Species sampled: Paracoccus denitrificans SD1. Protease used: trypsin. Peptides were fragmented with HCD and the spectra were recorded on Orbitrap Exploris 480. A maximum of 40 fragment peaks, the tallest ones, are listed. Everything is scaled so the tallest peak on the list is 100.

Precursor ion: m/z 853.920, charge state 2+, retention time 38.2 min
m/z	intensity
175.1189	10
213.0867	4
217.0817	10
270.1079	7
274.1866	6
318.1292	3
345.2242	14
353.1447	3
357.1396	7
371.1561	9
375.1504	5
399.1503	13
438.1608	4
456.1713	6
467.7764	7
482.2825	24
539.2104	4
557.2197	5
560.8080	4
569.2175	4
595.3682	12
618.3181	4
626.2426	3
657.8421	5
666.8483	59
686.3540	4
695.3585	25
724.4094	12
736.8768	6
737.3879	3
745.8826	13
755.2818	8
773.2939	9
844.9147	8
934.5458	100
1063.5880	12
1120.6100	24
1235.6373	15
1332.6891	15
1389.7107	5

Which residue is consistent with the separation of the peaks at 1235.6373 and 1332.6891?
Here the gap is 97.0518, a match for proline (P) with its residue mass of 97.0528.

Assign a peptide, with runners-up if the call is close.
TDTGPN(+0.98)GEPIEIHAVR, 99%

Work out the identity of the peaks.
175.1189 y_1; 213.0867 internal PN(+0.98); 217.0817 b_2; 270.1079 internal GPN(+0.98); 274.1866 y_2; 318.1292 b_3; 345.2242 y_3; 357.1396 b_4-H2O; 371.1561 internal DTGP; 375.1504 b_4; 399.1503 internal PN(+0.98)GE; 467.7764 y_8++; 482.2825 y_4; 560.8080 y_10++; 569.2175 b_6-H2O; 595.3682 y_5; 618.3181 y_11++; 626.2426 b_7-H2O; 657.8421 y_12-H2O++; 666.8483 y_12++; 686.3540 y_13-H2O++; 695.3585 y_13++; 724.4094 y_6; 736.8768 y_14-H2O++; 745.8826 y_14++; 755.2818 b_8-H2O; 773.2939 b_8; 844.9147 precursor-H2O++; 934.5458 y_8; 1063.5880 y_9; 1120.6100 y_10; 1235.6373 y_11; 1332.6891 y_12; 1389.7107 y_13